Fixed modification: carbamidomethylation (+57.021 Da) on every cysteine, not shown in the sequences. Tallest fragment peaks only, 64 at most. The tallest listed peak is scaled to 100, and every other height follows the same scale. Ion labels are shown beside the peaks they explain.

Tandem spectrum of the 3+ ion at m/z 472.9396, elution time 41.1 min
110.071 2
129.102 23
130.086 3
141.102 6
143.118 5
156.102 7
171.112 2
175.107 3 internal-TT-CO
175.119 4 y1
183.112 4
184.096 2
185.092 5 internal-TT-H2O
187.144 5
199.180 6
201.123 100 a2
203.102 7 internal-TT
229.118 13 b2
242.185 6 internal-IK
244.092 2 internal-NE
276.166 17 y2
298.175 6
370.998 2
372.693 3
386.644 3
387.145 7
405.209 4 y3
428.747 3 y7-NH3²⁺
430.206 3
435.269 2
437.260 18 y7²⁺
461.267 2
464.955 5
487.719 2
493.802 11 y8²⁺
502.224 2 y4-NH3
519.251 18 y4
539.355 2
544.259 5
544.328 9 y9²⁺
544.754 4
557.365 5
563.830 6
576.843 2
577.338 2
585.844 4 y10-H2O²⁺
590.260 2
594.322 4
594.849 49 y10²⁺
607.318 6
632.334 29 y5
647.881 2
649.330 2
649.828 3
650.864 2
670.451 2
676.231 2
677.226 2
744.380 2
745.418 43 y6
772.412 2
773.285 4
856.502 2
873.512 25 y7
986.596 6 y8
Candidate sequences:
1. DITTIKLLNETR (99%)
PTMs: none
Molecular formula: C61H109N17O21
Error: -1.0 ppm
Share of listed intensity explained: 70%
Backbone bonds with an ion: 10 of 11
Taxon: Homo sapiens
Precursor neutral mass: 1415.797 Da
Residues whose order the peaks leave open: D1-I2

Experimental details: The sample was prepared from Homo sapiens. The proteins were cleaved with trypsin. Fragmentation used: HCD.